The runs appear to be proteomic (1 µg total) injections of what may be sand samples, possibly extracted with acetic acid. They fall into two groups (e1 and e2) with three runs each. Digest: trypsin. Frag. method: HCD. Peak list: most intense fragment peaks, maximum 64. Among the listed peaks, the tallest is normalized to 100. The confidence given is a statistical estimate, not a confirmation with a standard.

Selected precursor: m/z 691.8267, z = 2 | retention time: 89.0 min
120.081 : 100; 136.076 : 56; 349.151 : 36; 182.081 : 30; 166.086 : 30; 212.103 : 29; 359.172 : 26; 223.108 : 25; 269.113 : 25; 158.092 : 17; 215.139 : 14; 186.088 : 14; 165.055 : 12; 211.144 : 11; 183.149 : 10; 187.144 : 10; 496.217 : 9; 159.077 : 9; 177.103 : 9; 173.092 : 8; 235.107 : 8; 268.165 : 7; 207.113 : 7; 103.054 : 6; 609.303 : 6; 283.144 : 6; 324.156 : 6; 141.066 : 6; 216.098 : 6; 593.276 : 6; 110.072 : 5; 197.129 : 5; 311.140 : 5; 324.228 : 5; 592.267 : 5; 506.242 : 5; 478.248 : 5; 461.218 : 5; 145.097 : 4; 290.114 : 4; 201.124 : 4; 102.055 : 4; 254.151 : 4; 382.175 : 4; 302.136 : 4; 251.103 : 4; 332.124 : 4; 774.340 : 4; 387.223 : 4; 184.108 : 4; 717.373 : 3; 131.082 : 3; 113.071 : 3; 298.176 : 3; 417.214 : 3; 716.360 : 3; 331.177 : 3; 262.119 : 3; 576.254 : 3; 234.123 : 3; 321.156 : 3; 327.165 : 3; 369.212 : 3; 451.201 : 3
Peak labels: y1 (182.08), y2 (269.11), y6 (774.34), b2 (186.09), b3 (349.15), b4 (496.22), b5 (609.30), y2-H2O (251.10), b3-NH3 (332.12), a2 (158.09), a3 (321.16), internal LP-CO (183.15), internal PN-CO (184.11), internal AY-CO (207.11), internal LP (211.14), internal PN (212.10), internal NF-CO (234.12), internal AY (235.11), internal NF (262.12), internal YF-CO (283.14), internal YF (311.14), internal PNF (359.17), internal AYF (382.18), internal PNFF (506.24), internal PNFFS (593.28), F immonium (120.08), Y immonium (136.08)
Proposed sequence: NAYFLPNFFSY
Confidence in the match: confident, 99%
Bonds covered: 6 of 10 | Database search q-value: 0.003 | Peptide ends: one end was not made by the enzyme